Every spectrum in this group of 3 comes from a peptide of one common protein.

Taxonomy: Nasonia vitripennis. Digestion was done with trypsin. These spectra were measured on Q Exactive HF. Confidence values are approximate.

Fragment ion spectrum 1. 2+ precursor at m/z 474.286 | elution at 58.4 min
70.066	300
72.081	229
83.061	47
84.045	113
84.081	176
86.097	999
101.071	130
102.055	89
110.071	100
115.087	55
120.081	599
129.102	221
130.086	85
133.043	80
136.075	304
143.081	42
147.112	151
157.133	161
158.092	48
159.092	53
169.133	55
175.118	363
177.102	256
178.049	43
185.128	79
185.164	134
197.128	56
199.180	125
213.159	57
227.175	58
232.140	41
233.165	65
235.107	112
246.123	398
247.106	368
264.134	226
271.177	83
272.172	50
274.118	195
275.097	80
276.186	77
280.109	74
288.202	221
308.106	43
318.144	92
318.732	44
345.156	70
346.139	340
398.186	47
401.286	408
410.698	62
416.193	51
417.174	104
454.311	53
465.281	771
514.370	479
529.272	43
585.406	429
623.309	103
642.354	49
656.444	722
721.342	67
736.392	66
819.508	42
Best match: QYAALLLR 0.99
Peak identities:
  175.118 y1+
  288.202 y2+
  401.286 y3+
  514.370 y4+
  585.406 y5+
  656.444 y6+
  819.508 y7+
  158.092 y1-NH3+
  271.177 y2-NH3+
  274.118 b2-H2O+
  345.156 b3-H2O+
  346.139 b3-NH3+
  416.193 b4-H2O+
  417.174 b4-NH3+
  529.272 b5-H2O+
  642.354 b6-H2O+
  101.071 a1+
  264.134 a2+
  465.281 precursor-H2O++
  115.087 AA-CO internal
  143.081 AA internal
  157.133 AL-CO internal
  185.128 AL internal
  199.180 LL-CO internal
  227.175 LL internal
  235.107 YA internal
  84.045 immonium Q-NH3
  86.097 immonium L/I
  136.075 immonium Y

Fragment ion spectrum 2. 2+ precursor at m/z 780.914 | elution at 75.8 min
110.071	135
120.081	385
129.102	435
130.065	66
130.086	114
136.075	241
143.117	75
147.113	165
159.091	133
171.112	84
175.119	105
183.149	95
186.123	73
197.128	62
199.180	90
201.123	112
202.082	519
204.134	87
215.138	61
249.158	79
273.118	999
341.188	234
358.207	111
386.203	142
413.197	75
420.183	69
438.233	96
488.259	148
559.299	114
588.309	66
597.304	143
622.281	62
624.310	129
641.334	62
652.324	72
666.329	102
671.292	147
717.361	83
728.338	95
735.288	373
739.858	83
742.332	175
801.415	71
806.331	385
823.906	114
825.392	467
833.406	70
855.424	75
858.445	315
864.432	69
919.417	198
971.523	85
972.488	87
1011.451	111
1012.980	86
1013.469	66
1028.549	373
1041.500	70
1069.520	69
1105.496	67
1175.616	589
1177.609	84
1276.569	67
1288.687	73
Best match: SNAIFGLGELAFHGK 0.99
Peak identities:
  147.113 y1+
  204.134 y2+
  341.188 y3+
  488.259 y4+
  559.299 y5+
  801.415 y7+
  858.445 y8+
  971.523 y9+
  1028.549 y10+
  1175.616 y11+
  588.309 y11++
  1288.687 y12+
  202.082 b2+
  273.118 b3+
  386.203 b4+
  129.102 y1-H2O+
  130.086 y1-NH3+
  186.123 y2-H2O+
  358.207 a4+
  143.117 GL-CO internal
  171.112 GL internal
  110.071 immonium H
  120.081 immonium F

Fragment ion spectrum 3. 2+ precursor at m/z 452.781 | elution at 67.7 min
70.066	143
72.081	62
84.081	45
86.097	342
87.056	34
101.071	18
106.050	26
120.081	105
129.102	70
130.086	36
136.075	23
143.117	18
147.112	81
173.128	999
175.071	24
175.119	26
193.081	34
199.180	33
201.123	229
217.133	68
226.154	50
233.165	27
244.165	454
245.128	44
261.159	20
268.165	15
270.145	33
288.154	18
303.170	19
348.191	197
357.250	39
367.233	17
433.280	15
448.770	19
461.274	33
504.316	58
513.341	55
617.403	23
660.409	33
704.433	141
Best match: SLSIFIPK 0.99
Peak identities:
  147.112 y1+
  244.165 y2+
  357.250 y3+
  504.316 y4+
  617.403 y5+
  704.433 y6+
  201.123 b2+
  288.154 b3+
  129.102 y1-H2O+
  130.086 y1-NH3+
  226.154 y2-H2O+
  270.145 b3-H2O+
  173.128 a2+
  233.165 IF-CO internal
  261.159 IF internal
  348.191 SIF internal
  461.274 LSIF internal
  70.066 immonium P
  84.081 immonium K-NH3
  86.097 immonium L/I
  120.081 immonium F

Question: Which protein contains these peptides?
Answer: Importin N-terminal domain-containing protein (100121570, A0A7M7G6M4).

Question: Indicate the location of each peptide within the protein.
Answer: QYAALLLR (50-57), SLSIFIPK (749-756), SNAIFGLGELAFHGK (920-934).

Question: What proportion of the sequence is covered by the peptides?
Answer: 3% coverage, from 31 of 1082 residues.